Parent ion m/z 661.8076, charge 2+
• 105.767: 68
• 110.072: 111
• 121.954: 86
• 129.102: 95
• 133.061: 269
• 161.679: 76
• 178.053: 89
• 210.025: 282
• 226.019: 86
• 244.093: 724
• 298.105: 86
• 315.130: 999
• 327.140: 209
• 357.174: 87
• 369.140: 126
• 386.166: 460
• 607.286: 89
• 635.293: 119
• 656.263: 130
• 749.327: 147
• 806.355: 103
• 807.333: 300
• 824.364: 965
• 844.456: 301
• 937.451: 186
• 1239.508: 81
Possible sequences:
- DQAALPANNTHNG (0.99)
Formula: C53H83N19O21
Monoisotopic mass: 1321.6011 Da
Error: -0.3 ppm
Bonds covered: 5 of 12
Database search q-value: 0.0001
Precursor neutral mass: 1321.601 Da
Stretches of unproven order: D1-Q2, P6-T10, H11-G13
Assignments: 327.140 y3 +HNG | 824.364 y8 | 937.451 y9 +L | 244.093 b2 +DQ | 315.130 b3 +A | 386.166 b4 +A | 806.355 y8-H2O | 807.333 y8-NH3 | 298.105 b3-NH3 | 369.140 b4-NH3 | 635.293 int PANNTH | 110.072 imm. H

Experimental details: The digesting enzyme was trypsin. Note that the data were acquired on Q Exactive with HCD fragmentation.